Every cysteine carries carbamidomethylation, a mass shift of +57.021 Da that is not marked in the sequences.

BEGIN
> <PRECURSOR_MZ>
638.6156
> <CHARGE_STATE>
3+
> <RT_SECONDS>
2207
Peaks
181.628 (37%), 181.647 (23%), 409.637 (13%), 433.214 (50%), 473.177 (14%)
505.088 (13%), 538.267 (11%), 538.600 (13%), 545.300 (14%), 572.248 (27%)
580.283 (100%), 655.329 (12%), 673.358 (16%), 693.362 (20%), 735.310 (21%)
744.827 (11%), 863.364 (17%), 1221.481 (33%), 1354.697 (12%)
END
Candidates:
* DGHYVYQENDIFGSGGR | 0.90
Mods: none
Formula: C83H116N24O29
Monoisotopic mass: 1912.8340 Da
Mass error: -4.7 ppm
Backbone bonds with an ion: 7 of 16
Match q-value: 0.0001
Observed mass: 1912.825 Da
Peak identities: y5 at 433.214, y6 at 580.283, y7 at 693.362, b4 at 473.177, b5 at 572.248, b6 at 735.310, b7 at 863.364, b10 at 1221.481

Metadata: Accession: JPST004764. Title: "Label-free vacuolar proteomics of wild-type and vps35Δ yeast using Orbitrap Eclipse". The sample comes from Saccharomyces cerevisiae. Conditions of this sample: strain: BY4741; material: isolated vacuoles; genotype: vps35 deletion; time: stationary phase. The proteins underwent trypsin digestion. Fragmentation by HCD; spectra measured on Orbitrap Eclipse.